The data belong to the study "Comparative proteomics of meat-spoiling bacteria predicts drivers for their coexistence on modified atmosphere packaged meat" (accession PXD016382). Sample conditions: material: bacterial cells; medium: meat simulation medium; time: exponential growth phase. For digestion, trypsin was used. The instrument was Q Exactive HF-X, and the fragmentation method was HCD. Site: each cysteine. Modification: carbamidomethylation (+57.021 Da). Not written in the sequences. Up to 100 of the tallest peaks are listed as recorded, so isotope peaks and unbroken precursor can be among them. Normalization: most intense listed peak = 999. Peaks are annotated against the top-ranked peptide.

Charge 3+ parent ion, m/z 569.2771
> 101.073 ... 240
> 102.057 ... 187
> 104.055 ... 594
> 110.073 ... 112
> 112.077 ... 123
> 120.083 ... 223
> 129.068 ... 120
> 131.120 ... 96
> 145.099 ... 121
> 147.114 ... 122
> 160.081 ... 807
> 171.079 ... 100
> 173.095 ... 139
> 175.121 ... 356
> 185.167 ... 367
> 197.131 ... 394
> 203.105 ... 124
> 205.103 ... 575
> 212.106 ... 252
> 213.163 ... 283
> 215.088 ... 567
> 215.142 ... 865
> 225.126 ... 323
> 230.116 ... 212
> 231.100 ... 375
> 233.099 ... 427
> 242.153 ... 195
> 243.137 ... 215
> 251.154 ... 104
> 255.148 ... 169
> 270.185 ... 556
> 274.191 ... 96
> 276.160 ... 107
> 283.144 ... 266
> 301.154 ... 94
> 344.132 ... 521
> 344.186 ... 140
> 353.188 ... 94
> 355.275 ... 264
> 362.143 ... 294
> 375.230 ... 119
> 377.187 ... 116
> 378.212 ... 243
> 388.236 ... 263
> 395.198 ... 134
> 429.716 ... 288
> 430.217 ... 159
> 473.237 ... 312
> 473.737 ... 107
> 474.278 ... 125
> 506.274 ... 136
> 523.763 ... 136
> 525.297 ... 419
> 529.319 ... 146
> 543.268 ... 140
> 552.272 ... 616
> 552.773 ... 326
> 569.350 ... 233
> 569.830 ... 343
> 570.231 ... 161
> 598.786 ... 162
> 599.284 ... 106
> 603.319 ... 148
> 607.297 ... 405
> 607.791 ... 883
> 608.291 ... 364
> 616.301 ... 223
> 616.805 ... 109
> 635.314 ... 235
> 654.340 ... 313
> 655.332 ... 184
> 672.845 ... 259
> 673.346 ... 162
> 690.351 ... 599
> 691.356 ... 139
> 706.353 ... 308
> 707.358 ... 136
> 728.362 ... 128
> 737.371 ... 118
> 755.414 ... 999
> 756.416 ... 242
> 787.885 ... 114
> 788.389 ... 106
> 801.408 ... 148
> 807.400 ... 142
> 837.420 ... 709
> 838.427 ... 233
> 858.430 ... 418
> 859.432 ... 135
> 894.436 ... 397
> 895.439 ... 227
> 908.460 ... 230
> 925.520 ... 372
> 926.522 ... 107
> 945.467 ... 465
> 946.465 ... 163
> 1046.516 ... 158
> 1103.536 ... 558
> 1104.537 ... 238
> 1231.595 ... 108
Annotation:
y1: 175.121
y2: 274.191
y3: 388.236
y4: 525.297
y5: 654.340
y6: 801.408
y7: 858.430
y7(2+): 429.716
y8: 945.467
y8(2+): 473.237
y9: 1046.516
y9(2+): 523.763
y10: 1103.536
y10(2+): 552.272
y11: 1231.595
y11(2+): 616.301
y12(2+): 672.845
y13(2+): 737.371
y14(2+): 787.885
b2: 233.099
b3: 362.143
y10-H2O(2+): 543.268
y11-H2O(2+): 607.297
y11-NH3(2+): 607.791
y13-H2O(2+): 728.362
b2-H2O: 215.088
b3-H2O: 344.132
a2: 205.103
internal-TE-CO: 203.105
internal-TE: 231.100
internal-LQ: 242.153
internal-TEL: 344.186
Q immonium: 101.073
E immonium: 102.057
M immonium: 104.055
H immonium: 110.073
F immonium: 120.083
y7(2+) isotope: 430.217
y8(2+) isotope: 473.737
y10(2+) isotope: 552.773
y11-NH3(2+) isotope: 608.291
y11(2+) isotope: 616.805
y12(2+) isotope: 673.346
y14(2+) isotope: 788.389
y7 isotope: 859.432
y8 isotope: 946.465
y10 isotope: 1104.537
Ranking: {"MTELQGTSGFEHNVR": "99%"}
Mods: none | Error: +12.0 ppm | Cleavages seen: 14 of 14 | Species: Carnobacterium divergens | Order not fixed by the main ion series: none
Looks chimeric with: ELSTAEMVEK, 2+, precursor 568.79. Ions: y1 147.114, b2 243.137, y2 276.160, y3 375.230, y4 506.274, y5 635.314, y6 706.353, y7 807.400, y8 894.436